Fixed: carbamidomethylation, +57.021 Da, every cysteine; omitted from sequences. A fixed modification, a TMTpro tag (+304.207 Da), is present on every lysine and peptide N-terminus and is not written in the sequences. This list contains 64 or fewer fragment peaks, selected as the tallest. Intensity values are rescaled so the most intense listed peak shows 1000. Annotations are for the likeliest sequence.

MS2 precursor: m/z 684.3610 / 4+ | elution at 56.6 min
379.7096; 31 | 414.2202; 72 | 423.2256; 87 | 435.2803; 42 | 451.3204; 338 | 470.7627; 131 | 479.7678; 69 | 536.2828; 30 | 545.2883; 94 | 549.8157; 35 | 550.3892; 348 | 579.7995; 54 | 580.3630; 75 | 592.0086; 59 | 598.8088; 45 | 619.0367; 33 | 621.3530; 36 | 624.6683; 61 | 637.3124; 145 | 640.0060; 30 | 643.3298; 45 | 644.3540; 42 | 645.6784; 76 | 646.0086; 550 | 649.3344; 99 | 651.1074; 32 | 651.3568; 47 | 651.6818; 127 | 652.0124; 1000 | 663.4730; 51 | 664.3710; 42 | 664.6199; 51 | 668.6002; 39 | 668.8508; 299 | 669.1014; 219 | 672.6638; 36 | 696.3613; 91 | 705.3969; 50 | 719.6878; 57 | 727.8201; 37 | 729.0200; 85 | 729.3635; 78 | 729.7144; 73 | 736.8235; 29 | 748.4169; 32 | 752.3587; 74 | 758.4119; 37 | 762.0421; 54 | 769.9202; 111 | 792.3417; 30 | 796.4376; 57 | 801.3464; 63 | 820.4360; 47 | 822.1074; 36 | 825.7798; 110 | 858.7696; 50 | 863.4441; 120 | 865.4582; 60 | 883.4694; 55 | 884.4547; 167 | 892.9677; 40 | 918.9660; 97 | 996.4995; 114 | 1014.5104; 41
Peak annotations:
- y1 +K, 451.3204
- y2 +V, 550.3892
- y3 +L, 663.4730
- y7(2+), 598.8088
- y10(3+) +NKE, 624.6683
- y14(4+), 579.7995
- b4, 748.4169
- b5 +D, 863.4441
- b7(2+) +NK, 705.3969
- b8(2+) +E, 769.9202
- b10(2+) +ND, 884.4547
- b13(3+) +S(ph)HL, 729.0200
- b14(3+) +V, 762.0421
- y5-98(2+), 435.2803
- y7-98(2+), 549.8157
- b11-98(2+), 918.9660
ID: NSIEDNKENDS(ph)HLVK - 99%
Mods: phosphorylation on S11; Chemical formula: C95[13C]21H192N25[15N]6O41P; Calculated mass: 2733.4156 Da; Precursor mass error: -0.3 ppm; Share of listed intensity explained: 26%; Cleavages seen: 9 of 14; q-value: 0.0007; Source protein: AP2 domain transcription factor AP2-O5, putative (PF3D7_1449500, Q8IKY0); Position in protein: 9-23; Observed mass: 2733.415 Da; Order not shown by the fragments: S2-E4, N6-K7, N9-D10, S11-H12

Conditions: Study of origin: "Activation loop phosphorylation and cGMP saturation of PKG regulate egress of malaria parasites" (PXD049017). The sample was prepared from Plasmodium falciparum 3D7. Sample conditions: strain: 3D7; material: schizonts; treatment: compound 2 for 2 h then washout for 15 min; extract: phosphopeptides (SMOAC TiO2 and Fe-NTA), high pH reversed-phase fraction; tmt mix: PKG-GFP control, pkg T695A and pkg T695E lines (rapamycin treated), 3 biological x 2 technical replicates; fraction: 4. For digestion, trypsin was used. The peptide ions were fragmented by CID; the mass spectrometer was Orbitrap Eclipse.